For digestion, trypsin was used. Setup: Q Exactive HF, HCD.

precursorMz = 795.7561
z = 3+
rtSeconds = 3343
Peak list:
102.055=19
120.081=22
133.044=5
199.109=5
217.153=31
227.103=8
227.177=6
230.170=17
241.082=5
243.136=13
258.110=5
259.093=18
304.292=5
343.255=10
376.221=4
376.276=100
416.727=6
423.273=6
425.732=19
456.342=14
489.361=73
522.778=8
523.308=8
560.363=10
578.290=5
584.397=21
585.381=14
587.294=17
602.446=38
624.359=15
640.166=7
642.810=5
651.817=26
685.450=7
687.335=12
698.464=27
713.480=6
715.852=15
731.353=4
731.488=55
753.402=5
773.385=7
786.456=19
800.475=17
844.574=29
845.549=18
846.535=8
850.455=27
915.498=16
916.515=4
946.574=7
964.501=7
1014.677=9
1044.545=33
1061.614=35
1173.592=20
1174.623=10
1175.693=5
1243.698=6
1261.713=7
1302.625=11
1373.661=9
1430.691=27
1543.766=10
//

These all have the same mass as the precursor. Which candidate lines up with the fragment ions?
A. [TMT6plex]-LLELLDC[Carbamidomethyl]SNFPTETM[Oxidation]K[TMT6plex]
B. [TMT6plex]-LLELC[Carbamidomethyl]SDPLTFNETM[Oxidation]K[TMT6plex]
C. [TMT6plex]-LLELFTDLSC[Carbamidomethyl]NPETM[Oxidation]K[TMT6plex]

Final answer: C, [TMT6plex]-LLELFTDLSC[Carbamidomethyl]NPETM[Oxidation]K[TMT6plex]. Compare the matched b and y ions: 8 for A, 8 for B and 14 for C.

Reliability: near certain
Annotation:
mz,ion
102.055,imm E
120.081,imm F
133.044,imm C(cam)
230.170,cleaved tag
343.255,b_1
376.276,y_1
416.727,y_5-H2O++
425.732,y_5++
456.342,b_2
523.308,y_2
560.363,y_3-CH4SO
585.381,b_3
624.359,y_3
698.464,b_4
753.402,y_4
786.456,y_5-CH4SO
850.455,y_5
946.574,b_6
964.501,y_6
1061.614,b_7
1243.698,b_9-H2O
1261.713,b_9